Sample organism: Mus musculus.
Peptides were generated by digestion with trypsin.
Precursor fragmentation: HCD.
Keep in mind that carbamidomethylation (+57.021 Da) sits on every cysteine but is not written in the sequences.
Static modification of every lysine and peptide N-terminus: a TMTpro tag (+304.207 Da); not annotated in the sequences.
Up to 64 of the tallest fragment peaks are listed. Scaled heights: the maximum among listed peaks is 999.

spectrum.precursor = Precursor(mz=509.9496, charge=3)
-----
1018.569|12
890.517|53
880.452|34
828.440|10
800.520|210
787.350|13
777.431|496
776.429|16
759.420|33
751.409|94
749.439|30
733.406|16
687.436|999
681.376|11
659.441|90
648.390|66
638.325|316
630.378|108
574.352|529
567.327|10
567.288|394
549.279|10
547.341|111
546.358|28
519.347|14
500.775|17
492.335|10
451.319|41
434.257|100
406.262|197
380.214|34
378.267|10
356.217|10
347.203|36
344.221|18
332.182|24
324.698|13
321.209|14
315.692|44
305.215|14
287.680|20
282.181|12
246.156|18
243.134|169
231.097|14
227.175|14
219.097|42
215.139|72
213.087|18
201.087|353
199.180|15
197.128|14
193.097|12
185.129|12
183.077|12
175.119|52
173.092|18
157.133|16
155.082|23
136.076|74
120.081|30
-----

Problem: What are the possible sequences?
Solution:
1) EITELAGYTAR: very high, 99%

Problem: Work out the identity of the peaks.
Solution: y1 +R 175.12 | y2 +A 246.16 | y3 +T 347.20 | y5 +GY 567.29 | y6 +A 638.33 | y7 +L 751.41 | y8 +E 880.45 | b1 +E 434.26 | b2 +I 547.34 | b3 +T 648.39 | b4 +E 777.43 | b5 +L 890.52 | b7 +AG 1018.57 | y5-H2O 549.28 | y7-H2O 733.41 | b3-H2O 630.38 | b4-H2O 759.42 | a1 406.26 | a2 519.35 | a4 749.44 | int(TA-H2O) 155.08 | int(LA-CO) 157.13 | int(TA) 173.09 | int(LA) 185.13 | int(IT-H2O) 197.13 | int(TE-H2O) 213.09 | int(IT) 215.14 | int(TE) 231.10 | int(EL) 243.13 | immonium Y 136.08 | cleaved tag 305.22

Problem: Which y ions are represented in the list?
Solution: y1, y2, y3, y5, y6, y7 and y8.

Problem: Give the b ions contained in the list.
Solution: b1, b2, b3, b4, b5 and b7.